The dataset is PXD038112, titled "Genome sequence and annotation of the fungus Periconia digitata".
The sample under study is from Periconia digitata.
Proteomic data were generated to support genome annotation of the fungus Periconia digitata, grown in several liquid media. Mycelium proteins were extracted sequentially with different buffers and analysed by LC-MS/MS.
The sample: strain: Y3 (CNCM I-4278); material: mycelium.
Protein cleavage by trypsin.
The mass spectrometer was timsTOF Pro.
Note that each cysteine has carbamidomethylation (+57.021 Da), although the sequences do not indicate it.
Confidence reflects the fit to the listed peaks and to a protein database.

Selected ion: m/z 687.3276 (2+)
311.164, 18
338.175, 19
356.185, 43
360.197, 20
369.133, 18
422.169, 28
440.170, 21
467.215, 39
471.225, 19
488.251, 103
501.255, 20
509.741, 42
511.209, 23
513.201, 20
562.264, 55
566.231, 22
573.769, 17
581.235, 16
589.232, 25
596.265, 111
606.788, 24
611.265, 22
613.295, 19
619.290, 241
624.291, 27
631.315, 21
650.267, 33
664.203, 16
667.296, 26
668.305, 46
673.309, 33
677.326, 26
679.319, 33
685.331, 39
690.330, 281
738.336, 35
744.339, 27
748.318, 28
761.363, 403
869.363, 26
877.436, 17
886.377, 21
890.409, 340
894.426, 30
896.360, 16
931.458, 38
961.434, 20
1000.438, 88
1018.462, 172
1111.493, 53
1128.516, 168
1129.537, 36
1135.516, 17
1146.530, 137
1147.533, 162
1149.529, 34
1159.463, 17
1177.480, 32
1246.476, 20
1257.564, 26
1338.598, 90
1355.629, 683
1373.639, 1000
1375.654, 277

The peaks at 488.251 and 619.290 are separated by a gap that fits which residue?
Here the gap is 131.039, a match for methionine (M) with its residue mass of 131.040.

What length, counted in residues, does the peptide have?
12 residues long.

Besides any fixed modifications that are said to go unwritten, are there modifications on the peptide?
Negative.

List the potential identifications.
{"QVQQEAAMQNAR": "99%"}

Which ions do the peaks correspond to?
y3: 360.197
y4: 488.251
y5: 619.290
y6: 690.330
y7: 761.363
y8: 890.409
y9: 1018.462
y9(2+): 509.741
y10: 1146.530
y10(2+): 573.769
b3: 356.185
b5: 613.295
b10: 1128.516
y4-17: 471.225
y6-17: 673.309
y7-17: 744.339
y9-18: 1000.438
b3-18: 338.175
b4-17: 467.215
b5-17: 596.265
b6-17: 667.296
b7-17: 738.336
b8-17: 869.363
b10-17: 1111.493
y10 M+1: 1147.533

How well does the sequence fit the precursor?
The deviation from the calculated m/z of 687.3331 is -8.1 ppm.

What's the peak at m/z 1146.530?
The ion y10 accounts for m/z 1146.530: the last 10 residues (QQEAAMQNAR), charge 1+.